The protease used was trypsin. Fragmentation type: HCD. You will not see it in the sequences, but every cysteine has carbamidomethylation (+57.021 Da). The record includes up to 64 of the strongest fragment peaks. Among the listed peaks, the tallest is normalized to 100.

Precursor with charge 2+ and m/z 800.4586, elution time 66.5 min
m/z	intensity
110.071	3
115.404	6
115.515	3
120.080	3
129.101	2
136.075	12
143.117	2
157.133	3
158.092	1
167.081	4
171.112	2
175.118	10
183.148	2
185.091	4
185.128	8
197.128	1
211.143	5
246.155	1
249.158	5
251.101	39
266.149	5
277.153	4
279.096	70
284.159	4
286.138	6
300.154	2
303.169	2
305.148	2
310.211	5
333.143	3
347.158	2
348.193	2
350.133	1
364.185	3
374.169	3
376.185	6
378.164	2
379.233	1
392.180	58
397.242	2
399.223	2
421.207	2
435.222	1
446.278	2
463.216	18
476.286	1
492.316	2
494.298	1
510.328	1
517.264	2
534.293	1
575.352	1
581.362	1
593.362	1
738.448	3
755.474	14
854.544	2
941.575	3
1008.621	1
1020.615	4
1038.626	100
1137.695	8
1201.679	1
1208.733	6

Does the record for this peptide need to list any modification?
No, nothing to report.

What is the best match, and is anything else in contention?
{"DYLAVPSVPLVSLAR": "very strong"}

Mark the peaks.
{"imm. Y": 136.075, "int. AV-CO": 143.117, "int. LA-CO": 157.133, "y1-NH3": 158.092, "int. PS-H2O": 167.081, "int. AV": 171.112, "y1": 175.118, "int. PL-CO": 183.148, "int. PS": 185.091, "int. LA": 185.128, "int. VP": 197.128, "int. PL": 211.143, "y2": 246.155, "int. YL-CO": 249.158, "a2": 251.101, "int. VPS-H2O": 266.149, "int. YL": 277.153, "b2": 279.096, "int. VPS": 284.159, "int. VPL": 310.211, "int. YLA": 348.193, "a3": 364.185, "b3-H2O": 374.169, "b3": 392.180, "int. SVPL": 397.242, "a4": 435.222, "b4": 463.216, "int. PSVPL": 494.298, "int. PLVSL": 510.328, "int. PLVSLA": 581.362, "int. PSVPLV": 593.362, "y7-NH3": 738.448, "y7": 755.474, "y8": 854.544, "y9": 941.575, "y10-H2O": 1020.615, "y10": 1038.626, "y11": 1137.695, "y12": 1208.733}

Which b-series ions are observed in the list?
b2, b3 and b4.

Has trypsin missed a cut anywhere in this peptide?
Zero missed sites.

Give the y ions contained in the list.
y1, y2, y7, y8, y9, y10, y11 and y12.